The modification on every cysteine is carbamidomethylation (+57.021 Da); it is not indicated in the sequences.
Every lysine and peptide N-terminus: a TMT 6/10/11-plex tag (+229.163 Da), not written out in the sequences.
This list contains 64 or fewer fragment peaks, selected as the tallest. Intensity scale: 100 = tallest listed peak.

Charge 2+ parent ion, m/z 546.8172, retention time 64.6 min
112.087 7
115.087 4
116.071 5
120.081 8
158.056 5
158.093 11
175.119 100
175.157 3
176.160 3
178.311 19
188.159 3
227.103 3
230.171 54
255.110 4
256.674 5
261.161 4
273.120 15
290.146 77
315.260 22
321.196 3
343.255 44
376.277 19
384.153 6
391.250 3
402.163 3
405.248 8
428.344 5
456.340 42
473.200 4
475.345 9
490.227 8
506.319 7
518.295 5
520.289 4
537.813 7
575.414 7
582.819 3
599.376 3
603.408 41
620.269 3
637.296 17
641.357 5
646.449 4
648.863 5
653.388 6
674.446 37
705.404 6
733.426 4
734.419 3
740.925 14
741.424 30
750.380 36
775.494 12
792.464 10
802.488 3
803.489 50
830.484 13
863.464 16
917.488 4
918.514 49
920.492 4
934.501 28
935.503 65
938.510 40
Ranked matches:
1. LLFAEDR | 0.99
Mods: only the fixed ones | Formula: C47[13C]4H82N11[15N]O14 | Precursor error: +1.9 ppm | Matched intensity: 64% | Bond coverage: 6 of 6 | Measured neutral mass: 1091.620 Da | Order not fixed by the main ion series: none
Peak identities:
112.087 7 immonium R-NH3
115.087 4 unknown
116.071 5 unknown
120.081 8 immonium F
158.056 5 unknown
158.093 11 y1-NH3
175.119 100 y1
175.157 3 unknown
176.160 3 unknown
178.311 19 unknown
188.159 3 unknown
227.103 3 unknown
230.171 54 whole tag
255.110 4 unknown
256.674 5 unknown
261.161 4 internal LF
273.120 15 y2-NH3
290.146 77 y2
315.260 22 a1
321.196 3 unknown
343.255 44 b1
376.277 19 unknown
384.153 6 unknown
391.250 3 unknown
402.163 3 y3-NH3
405.248 8 unknown
428.344 5 a2
456.340 42 b2
473.200 4 y4-NH3
475.345 9 unknown
490.227 8 y4
506.319 7 unknown
518.295 5 unknown
520.289 4 unknown
537.813 7 parent-H2O²⁺
575.414 7 a3
582.819 3 unknown
599.376 3 unknown
603.408 41 b3
620.269 3 y5-NH3
637.296 17 y5
641.357 5 unknown
646.449 4 a4
648.863 5 unknown
653.388 6 unknown
674.446 37 b4
705.404 6 unknown
733.426 4 unknown
734.419 3 unknown
740.925 14 unknown
741.424 30 unknown
750.380 36 y6
775.494 12 a5
792.464 10 unknown
802.488 3 unknown
803.489 50 b5
830.484 13 unknown
863.464 16 unknown
917.488 4 unknown
918.514 49 b6
920.492 4 unknown
934.501 28 unknown
935.503 65 unknown
938.510 40 unknown

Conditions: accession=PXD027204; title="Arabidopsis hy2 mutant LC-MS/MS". Sample: Arabidopsis thaliana. Seedlings lysed in urea/SDS buffer, FASP digestion, TMT6 labelling, offline pre-fractionation on Ultimate 3000, nano-LC-MS/MS on Orbitrap Fusion Lumos with EASY-nLC; Proteome Discoverer 2.1 and Scaffold Q+. The sample: strain: Col-4; material: seedlings; genotype: wild type; medium: half-strength Murashige and Skoog, 1% sucrose, agar; fraction: 5. Enzyme: trypsin. MS2 spectra: HCD, acquired on Orbitrap Fusion Lumos.